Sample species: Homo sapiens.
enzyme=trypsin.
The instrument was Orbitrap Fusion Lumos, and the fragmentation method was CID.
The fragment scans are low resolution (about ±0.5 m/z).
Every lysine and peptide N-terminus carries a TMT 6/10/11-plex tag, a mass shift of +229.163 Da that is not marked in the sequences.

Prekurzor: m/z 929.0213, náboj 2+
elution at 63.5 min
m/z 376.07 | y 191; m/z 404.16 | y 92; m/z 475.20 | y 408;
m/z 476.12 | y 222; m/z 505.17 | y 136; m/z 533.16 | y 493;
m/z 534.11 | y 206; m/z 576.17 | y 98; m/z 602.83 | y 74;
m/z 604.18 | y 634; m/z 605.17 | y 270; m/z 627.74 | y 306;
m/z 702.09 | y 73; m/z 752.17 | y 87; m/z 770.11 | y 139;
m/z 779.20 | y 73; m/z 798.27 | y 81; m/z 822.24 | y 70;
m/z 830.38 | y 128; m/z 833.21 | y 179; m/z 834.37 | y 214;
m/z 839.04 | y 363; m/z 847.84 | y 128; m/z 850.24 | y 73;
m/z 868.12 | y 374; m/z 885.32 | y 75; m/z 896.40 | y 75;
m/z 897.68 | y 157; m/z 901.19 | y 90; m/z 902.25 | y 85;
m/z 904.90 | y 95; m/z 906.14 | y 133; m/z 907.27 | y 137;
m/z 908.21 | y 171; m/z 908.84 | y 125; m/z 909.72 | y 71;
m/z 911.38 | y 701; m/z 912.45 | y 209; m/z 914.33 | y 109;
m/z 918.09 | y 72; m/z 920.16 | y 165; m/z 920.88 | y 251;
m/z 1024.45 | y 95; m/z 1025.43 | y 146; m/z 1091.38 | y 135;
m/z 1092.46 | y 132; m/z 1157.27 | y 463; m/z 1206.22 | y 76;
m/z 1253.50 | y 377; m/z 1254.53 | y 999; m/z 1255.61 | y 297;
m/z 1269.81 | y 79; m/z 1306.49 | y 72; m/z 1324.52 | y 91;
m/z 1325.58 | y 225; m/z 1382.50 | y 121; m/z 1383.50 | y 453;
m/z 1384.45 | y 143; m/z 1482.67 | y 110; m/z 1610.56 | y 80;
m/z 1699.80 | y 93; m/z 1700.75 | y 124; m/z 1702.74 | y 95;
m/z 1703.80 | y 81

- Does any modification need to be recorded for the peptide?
  No.

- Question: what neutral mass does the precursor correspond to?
  Multiplying (m/z − 1.00728) by 2 gives a neutral mass of 1856.028 Da.

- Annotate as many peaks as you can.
  y2 +VK 475.20
y5 +NED 833.21
y9 1253.50
y9 2+ 627.74
y10 +A 1324.52
b2 +SS 404.16
b3 +E 533.16
b4 +A 604.18
b6 +PP 798.27
b7 +L 911.38
b8 +I 1024.45
b11 +NED 1382.50
y10-H2O 1306.49
a3 505.17
a4 576.17
a2 or y1 376.07
precursor-H2O 2+ 920.16
b3 isotope 534.11
b4 isotope 605.17
b7 isotope 912.45

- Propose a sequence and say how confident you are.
  SSEAPPLINEDVK (99%)

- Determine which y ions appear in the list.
  y2, y5, y9 and y10.

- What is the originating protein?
  Dolichyl-diphosphooligosaccharide--protein glycosyltransferase subunit 1 (RPN1, P04843), residues 25 to 37.

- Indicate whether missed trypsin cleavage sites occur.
  No site was missed.